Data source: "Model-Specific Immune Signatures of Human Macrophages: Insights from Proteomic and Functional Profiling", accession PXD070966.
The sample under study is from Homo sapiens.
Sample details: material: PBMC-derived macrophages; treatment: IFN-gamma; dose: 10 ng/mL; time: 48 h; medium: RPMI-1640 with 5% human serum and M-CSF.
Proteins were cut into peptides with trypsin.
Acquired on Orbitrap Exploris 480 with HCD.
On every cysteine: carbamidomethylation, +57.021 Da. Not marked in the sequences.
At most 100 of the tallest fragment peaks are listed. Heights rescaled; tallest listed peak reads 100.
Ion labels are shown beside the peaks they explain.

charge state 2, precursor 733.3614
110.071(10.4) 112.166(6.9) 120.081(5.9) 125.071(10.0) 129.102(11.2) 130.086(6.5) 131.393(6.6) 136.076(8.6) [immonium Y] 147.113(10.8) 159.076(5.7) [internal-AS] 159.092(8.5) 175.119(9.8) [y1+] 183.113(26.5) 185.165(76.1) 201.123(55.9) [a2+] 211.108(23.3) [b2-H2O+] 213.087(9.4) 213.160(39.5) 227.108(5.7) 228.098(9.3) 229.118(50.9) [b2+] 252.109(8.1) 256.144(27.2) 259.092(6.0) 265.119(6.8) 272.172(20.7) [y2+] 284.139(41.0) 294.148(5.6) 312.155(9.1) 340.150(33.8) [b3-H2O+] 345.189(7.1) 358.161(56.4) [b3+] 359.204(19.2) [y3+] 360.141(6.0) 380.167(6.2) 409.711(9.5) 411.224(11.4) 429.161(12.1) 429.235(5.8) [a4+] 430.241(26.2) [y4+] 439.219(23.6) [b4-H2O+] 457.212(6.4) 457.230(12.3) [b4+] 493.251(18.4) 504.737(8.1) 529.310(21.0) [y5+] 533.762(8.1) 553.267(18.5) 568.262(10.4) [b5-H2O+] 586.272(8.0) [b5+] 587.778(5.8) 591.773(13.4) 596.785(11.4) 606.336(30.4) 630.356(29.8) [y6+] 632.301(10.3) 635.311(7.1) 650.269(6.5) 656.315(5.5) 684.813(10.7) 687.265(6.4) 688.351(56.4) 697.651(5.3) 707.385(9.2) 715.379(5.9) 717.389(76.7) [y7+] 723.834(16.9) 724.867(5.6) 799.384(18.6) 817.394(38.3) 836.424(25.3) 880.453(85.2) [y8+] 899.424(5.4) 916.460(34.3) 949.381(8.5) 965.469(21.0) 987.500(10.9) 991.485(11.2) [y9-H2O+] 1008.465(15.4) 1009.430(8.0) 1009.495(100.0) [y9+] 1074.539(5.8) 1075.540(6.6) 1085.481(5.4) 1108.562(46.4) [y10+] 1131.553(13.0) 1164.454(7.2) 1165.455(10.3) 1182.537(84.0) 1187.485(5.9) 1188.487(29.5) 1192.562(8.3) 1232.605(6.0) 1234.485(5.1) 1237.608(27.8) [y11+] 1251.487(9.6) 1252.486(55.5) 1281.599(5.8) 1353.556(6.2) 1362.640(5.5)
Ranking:
1. EVEVEYSTVASPR | confident
Calculated mass: 1464.7096 Da | Precursor mass error: -0.9 ppm | Intensity explained: 41% | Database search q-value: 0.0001 | Protein's organism: Homo sapiens | Order not fixed by the main ion series: E1-V2
Probably mixed in: LVSSENFDDYM[Oxidation]K (2+, m/z 732.32): y1+ 147.113, b2+ 213.160, y2+ 294.148, y3+ 457.212, y5+ 687.265, y9+ 1164.454, y10+ 1251.487